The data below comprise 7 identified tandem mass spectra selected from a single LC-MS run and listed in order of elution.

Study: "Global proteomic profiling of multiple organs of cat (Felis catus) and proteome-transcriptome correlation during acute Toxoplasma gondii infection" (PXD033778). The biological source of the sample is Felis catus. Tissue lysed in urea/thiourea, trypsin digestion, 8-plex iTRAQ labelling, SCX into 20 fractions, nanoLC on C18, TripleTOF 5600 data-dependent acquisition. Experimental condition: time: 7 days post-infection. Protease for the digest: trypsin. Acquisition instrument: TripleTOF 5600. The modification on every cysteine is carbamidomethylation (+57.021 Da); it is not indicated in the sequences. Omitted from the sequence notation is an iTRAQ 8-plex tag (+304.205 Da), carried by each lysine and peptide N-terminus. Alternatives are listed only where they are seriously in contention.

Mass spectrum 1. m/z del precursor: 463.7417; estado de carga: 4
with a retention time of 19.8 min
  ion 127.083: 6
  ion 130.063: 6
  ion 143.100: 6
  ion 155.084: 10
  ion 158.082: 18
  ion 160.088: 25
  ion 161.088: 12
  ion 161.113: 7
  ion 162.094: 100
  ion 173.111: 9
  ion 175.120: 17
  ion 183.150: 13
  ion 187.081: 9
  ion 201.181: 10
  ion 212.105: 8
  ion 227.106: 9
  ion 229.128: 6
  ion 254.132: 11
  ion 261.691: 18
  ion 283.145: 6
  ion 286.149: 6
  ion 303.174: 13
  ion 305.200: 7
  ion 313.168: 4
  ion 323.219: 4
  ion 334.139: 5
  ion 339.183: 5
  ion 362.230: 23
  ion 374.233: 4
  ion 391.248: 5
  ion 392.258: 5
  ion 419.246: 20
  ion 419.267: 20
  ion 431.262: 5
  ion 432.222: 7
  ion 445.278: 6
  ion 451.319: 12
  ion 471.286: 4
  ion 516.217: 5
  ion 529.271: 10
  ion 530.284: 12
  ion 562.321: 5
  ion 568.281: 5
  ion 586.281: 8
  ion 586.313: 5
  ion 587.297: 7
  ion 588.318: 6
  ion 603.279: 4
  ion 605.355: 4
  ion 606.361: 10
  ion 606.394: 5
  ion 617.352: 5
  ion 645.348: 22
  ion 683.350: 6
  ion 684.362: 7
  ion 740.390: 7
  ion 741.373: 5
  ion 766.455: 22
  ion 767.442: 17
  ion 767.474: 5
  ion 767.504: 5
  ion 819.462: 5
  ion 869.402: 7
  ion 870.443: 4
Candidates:
1) GGPEPLQEGPGPEGAR [99%]
Taxon: Felis catus
Peaks accounted for: 175.120 (y1), 229.128 (y2-NH3), 286.149 (y3-NH3), 303.174 (y3), 362.230 (b1), 432.222 (y4), 529.271 (y5), 568.281 (y6-H2O), 617.352 (a4), 645.348 (b4), 683.350 (y7), 869.402 (y9)

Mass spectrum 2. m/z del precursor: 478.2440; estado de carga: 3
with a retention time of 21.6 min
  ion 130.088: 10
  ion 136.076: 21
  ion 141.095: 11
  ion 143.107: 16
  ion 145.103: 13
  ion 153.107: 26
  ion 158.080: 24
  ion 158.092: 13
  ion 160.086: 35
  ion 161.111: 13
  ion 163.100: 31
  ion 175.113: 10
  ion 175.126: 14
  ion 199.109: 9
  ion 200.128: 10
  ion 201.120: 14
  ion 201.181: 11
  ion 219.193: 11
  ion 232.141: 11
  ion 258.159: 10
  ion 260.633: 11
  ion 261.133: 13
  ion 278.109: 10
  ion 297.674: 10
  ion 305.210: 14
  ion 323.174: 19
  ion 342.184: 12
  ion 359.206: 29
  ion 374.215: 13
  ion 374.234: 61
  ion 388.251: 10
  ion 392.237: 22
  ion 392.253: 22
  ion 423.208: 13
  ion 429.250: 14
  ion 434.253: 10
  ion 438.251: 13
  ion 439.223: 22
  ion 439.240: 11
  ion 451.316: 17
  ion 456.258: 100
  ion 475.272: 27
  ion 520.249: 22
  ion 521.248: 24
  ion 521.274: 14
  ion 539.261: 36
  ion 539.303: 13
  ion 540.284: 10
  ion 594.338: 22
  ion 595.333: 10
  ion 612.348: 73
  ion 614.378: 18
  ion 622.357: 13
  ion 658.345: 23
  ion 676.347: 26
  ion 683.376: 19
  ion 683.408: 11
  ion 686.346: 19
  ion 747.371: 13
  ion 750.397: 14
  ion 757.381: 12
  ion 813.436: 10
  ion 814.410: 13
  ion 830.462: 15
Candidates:
1) SM(+15.99)FAGVPTM(+15.99)R [99%]
Taxon: Felis catus
Peaks accounted for: 158.092 (y1-NH3), 258.159 (y2-CH4SO), 260.633 (y4(2+)), 359.206 (y3-CH4SO), 423.208 (y3), 439.223 (y8-NH3(2+)), 456.258 (y4-CH4SO), 520.249 (y4), 521.248 (y9(2+)), 521.274 (b2-H2O), 612.348 (y6-CH4SO), 658.345 (a3), 676.347 (y6), 686.346 (b3), 747.371 (y7), 757.381 (b4), 814.410 (b5)

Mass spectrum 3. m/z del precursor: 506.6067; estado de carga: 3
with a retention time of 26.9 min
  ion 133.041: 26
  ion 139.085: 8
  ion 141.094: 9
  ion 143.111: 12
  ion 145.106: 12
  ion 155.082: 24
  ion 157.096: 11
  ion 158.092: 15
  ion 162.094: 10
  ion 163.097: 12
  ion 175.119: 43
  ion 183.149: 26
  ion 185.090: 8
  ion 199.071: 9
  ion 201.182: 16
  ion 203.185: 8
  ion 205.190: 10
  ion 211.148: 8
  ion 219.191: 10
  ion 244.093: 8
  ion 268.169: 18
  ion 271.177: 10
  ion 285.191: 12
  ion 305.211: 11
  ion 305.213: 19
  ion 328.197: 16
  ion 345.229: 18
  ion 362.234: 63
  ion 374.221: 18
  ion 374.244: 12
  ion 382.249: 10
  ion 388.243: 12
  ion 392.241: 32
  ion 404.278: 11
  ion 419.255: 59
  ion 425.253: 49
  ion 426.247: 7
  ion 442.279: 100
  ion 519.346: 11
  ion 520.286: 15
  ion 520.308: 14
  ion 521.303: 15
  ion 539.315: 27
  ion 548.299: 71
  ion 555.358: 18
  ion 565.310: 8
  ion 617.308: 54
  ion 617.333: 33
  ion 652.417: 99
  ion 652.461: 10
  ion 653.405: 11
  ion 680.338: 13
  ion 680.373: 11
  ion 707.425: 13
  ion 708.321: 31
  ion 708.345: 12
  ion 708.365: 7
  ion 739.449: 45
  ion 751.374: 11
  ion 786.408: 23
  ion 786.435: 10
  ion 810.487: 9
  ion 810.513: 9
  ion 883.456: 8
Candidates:
1) GGECASPLPGLR [99%]
Taxon: Felis catus
Peaks accounted for: 155.082 (PG internal), 157.096 (SP-CO internal), 158.092 (y1-NH3), 175.119 (y1), 185.090 (SP internal), 271.177 (y2-NH3), 305.213 (intact tag), 328.197 (y3-NH3), 345.229 (y3), 362.234 (b1), 419.255 (b2), 425.253 (y4-NH3), 442.279 (y4), 520.308 (a3), 548.299 (b3), 555.358 (y5), 652.417 (y6), 680.338 (a4), 708.321 (b4), 739.449 (y7), 810.487 (y8)

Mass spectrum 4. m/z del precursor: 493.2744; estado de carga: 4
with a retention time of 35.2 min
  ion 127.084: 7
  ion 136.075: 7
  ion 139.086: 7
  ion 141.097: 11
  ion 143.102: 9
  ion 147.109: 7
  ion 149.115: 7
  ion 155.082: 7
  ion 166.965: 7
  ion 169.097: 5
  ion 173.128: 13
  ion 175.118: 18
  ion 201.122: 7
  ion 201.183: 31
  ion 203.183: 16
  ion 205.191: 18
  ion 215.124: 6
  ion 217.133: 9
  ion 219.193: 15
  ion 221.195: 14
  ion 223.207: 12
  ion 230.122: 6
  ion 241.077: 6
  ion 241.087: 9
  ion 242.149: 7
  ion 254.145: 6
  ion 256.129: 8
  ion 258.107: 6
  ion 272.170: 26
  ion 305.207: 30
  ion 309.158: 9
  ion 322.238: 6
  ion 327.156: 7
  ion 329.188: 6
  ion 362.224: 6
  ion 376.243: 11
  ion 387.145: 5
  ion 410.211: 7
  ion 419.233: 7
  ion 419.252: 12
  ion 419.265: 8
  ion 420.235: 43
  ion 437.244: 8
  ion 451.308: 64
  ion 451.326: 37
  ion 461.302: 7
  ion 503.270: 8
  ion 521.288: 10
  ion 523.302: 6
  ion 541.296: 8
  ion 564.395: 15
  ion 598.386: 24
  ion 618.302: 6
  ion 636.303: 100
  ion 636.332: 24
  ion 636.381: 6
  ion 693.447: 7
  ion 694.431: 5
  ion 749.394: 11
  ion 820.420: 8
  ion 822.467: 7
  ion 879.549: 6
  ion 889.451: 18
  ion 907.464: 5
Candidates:
1) DTDIASLQEELK [99%]
Taxon: Felis catus
Peaks accounted for: 420.235 (b1), 451.326 (y1), 503.270 (b2-H2O), 521.288 (b2), 523.302 (y6-H2O(2+)), 564.395 (y2), 618.302 (b3-H2O), 636.303 (b3), 693.447 (y3), 749.394 (b4), 820.420 (b5), 822.467 (y4), 889.451 (b6-H2O), 907.464 (b6)

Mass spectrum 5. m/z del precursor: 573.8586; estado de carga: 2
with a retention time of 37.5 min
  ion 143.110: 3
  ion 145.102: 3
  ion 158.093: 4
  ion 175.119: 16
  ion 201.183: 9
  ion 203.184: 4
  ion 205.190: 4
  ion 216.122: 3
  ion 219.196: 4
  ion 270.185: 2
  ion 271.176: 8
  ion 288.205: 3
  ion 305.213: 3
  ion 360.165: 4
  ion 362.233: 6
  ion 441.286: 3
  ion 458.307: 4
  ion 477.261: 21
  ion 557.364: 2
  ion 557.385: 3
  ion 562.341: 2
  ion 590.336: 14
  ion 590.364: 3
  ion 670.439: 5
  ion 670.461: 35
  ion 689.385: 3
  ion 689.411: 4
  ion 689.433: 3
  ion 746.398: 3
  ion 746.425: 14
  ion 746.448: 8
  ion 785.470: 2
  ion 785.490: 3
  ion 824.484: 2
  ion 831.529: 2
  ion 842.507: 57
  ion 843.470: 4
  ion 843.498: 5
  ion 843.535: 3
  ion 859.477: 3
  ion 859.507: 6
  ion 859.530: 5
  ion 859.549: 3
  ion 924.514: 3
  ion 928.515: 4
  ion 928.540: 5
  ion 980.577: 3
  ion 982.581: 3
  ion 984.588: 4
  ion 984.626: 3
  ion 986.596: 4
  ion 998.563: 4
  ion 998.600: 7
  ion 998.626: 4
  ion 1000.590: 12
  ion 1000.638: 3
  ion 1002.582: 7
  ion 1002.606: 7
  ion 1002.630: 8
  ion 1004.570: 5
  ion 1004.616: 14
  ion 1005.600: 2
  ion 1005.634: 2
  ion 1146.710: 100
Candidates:
1) GDLVGLLR [99%]
Taxon: Felis catus
Peaks accounted for: 158.093 (y1-NH3), 175.119 (y1), 271.176 (y2-NH3), 288.205 (y2), 305.213 (intact tag), 362.233 (b1), 441.286 (y4-NH3), 458.307 (y4), 477.261 (b2), 557.385 (y5), 562.341 (a3), 590.336 (b3), 670.461 (y6), 689.411 (b4), 746.425 (b5), 785.490 (y7), 831.529 (a6), 859.530 (b6), 1146.710 (p)

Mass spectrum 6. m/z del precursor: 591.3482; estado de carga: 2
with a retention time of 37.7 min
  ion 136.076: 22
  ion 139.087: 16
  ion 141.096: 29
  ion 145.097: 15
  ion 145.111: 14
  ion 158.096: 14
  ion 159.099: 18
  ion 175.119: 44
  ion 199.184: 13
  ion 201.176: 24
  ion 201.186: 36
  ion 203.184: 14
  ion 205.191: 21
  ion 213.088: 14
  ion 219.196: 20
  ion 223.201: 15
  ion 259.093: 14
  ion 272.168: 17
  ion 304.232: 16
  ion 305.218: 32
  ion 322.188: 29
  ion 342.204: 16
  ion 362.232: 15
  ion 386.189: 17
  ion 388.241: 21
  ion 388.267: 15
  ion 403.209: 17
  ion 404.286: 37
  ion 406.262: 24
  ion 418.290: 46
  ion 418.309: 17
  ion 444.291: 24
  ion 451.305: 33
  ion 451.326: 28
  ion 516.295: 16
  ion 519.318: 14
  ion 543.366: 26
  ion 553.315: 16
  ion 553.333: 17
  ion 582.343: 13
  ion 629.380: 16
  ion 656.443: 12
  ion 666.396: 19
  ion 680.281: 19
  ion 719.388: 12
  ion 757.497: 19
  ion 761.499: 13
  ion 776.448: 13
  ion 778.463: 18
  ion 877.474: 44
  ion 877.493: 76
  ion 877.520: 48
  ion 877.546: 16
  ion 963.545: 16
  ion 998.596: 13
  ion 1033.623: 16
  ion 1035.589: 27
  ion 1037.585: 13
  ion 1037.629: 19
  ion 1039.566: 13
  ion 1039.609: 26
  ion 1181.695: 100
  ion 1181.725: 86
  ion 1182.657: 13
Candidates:
1) TFLLMPR [90%]
Taxon: Felis catus
Peaks accounted for: 175.119 (y1), 272.168 (y2), 386.189 (y3-NH3), 403.209 (y3), 406.262 (b1), 516.295 (y4), 553.333 (b2), 582.343 (p-H2O(2+)), 629.380 (y5), 761.499 (b4-H2O), 776.448 (y6), 1181.695 (p)

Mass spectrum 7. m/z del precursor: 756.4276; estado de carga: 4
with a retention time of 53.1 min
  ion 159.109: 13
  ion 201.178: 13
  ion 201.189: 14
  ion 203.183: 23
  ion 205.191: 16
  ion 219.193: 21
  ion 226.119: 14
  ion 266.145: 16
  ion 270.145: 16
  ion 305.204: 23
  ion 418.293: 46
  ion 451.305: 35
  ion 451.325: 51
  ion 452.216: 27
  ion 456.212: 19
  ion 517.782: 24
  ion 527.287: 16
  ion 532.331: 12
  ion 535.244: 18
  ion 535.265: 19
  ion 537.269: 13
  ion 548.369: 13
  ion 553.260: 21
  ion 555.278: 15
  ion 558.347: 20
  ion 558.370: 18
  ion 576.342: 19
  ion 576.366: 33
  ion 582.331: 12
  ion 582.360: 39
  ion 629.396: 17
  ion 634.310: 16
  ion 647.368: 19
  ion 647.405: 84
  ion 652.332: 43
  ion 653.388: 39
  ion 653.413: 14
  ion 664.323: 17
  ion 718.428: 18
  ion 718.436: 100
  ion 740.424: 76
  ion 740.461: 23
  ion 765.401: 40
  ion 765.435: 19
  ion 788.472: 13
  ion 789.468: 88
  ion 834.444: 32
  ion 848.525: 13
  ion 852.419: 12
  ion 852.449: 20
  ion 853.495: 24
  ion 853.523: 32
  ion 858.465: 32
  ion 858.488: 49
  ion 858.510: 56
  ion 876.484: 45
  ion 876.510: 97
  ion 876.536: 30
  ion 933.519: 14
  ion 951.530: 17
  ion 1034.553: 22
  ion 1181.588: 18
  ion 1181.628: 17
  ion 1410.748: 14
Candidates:
1) LGTAAASPPAGETVISVTELISAMK [90%]
Taxon: Felis catus
Peaks accounted for: 226.119 (PAG internal), 418.293 (b1), 451.325 (y1), 452.216 (PPAGE internal), 456.212 (PAGET internal), 548.369 (a3), 553.260 (PPAGET internal), 555.278 (PAGETV internal), 558.347 (b3-H2O), 576.366 (b3), 582.360 (y2), 629.396 (b4-H2O), 647.405 (b4), 653.388 (y3), 718.436 (b5), 740.424 (y4), 789.468 (b6), 853.523 (y5), 858.510 (b7-H2O), 876.510 (b7), 1410.748 (b13-H2O)